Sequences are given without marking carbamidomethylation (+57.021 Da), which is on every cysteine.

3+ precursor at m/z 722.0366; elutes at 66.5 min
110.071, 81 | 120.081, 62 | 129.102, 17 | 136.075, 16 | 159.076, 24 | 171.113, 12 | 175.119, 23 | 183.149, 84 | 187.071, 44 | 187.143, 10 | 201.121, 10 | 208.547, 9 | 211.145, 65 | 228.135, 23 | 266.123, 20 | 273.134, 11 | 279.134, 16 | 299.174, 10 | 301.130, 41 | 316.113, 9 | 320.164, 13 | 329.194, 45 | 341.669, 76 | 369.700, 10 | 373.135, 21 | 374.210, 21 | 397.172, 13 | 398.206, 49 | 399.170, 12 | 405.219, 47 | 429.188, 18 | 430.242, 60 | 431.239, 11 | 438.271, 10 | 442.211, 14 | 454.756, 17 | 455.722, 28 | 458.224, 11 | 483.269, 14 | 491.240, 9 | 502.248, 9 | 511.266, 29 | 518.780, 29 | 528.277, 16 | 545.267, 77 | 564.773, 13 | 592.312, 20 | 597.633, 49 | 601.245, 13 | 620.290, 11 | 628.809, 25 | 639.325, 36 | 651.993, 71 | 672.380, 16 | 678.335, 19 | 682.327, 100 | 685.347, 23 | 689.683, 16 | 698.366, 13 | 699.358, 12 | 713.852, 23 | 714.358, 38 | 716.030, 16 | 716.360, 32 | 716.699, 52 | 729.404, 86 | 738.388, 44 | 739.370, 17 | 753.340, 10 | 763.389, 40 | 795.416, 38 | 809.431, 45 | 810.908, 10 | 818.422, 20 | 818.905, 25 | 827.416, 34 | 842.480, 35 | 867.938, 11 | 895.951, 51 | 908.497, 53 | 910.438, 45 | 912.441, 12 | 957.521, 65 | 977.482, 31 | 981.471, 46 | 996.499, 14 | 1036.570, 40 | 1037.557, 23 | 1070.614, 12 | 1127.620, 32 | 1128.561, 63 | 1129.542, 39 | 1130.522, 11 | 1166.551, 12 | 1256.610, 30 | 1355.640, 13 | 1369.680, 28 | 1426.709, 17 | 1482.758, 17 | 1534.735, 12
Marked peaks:
  682.33 y6
  183.15 a2
  110.07 Imm-H
  545.27 y5
  341.67 y6(2+)
  651.99 y17(3+)
  211.15 b2
  1128.56 y10
  120.08 Imm-F
  430.24 y4
  908.50 b8
  716.70 precursor-NH3(3+) 13C
  895.95 y16(2+)
  597.63 y16(3+)
  398.21 y7(2+)
  405.22 b7(2+)
  981.47 y9
  329.19 y3
  910.44 y8
  809.43 b7
  187.07 internal-AD
  738.39 b6
  301.13 internal-YH
  763.39 y14(2+)
  1036.57 b9
  714.36 y13(2+) 13C
  795.42 y7
  639.33 b5
  827.42 y15(2+)
  716.36 precursor-NH3(3+)
  977.48 y17(2+)
  1256.61 y11
  518.78 b9(2+)
  511.27 b4
  1369.68 b12
  455.72 y8(2+)
  628.81 y11(2+)
  818.91 y15-NH3(2+)
  159.08 internal-AD-CO
  685.35 b12(2+)
  228.14 internal-QV
  713.85 y13(2+)
  175.12 y1
  374.21 b3
  266.12 internal-HQ
  592.31 b10(2+)
  818.42 y15-H2O(2+)
  678.34 y12(2+)
  429.19 internal-YHQ
  1426.71 y13
  454.76 b8(2+)
  1482.76 b13
  716.03 precursor-H2O(3+)
  689.68 y18(3+)
  136.08 Imm-Y
  483.27 a4
  320.16 b5(2+)
  564.77 y10(2+)
  171.11 internal-VA
  620.29 y11-NH3(2+)
  273.13 y5(2+)
  867.94 b15(2+)
  299.17 internal-QVA
  369.70 b6(2+)
  491.24 y9(2+)
Peptide matches: {"PIYHQVAVQFADLHDTPGR": "99%"}
PTMs: none; Formula: C98H146N28O28; Monoisotopic mass: 2163.0861 Da; Explained intensity: 78%; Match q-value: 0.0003; Neutral mass: 2163.088 Da; Specificity: one end was not made by the enzyme

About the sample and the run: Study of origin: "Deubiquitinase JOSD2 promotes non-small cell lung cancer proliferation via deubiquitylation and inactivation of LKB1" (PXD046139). Source organism: Homo sapiens. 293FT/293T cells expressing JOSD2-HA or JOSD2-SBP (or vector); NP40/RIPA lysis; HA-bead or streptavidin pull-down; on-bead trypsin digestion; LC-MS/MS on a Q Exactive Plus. Sample details: material: cell lysate affinity pull-down. The digestion used trypsin. Fragmentation: HCD; instrument: Q Exactive Plus.